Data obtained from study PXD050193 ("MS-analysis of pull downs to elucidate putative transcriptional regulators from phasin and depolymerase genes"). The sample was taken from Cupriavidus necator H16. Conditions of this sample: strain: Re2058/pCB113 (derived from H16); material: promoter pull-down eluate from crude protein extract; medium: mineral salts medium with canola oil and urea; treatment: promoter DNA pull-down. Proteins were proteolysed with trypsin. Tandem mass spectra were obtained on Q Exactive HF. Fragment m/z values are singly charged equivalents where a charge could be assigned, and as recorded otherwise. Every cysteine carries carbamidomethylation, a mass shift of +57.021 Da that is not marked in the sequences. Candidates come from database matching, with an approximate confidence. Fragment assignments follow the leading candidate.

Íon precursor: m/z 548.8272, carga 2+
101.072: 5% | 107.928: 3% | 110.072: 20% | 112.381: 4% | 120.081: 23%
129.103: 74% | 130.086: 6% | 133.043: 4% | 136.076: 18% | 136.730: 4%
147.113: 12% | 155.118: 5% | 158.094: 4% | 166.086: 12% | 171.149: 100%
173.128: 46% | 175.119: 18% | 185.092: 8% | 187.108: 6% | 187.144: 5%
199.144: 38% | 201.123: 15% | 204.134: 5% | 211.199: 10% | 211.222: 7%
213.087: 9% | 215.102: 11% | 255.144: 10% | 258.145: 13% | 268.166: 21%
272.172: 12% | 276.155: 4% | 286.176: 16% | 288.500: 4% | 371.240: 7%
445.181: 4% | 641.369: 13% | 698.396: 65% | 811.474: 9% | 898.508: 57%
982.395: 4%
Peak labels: 158.094 y1-NH3, 171.149 a2, 173.128 SL-CO internal, 175.119 y1, 187.108 VS internal, 199.144 b2, 201.123 SL internal, 255.144 y2-NH3, 258.145 SLG internal, 268.166 b3-H2O, 272.172 y2, 286.176 b3, 371.240 y3, 641.369 y7, 698.396 y8, 811.474 y9, 898.508 y10
Proposed peptide: VVSLGGGGVVPR
Assignment confidence: 0.99
PTMs: none
Theoretical neutral mass: 1095.6400 Da
Error: -0.2 ppm
Intensity explained: 63%
Protein match: Lipopolysaccharide heptosyltransferase 1 (rfaF2, Q0KD70)
Precursor neutral mass: 1095.640 Da
Stretches of unproven order: G6-V9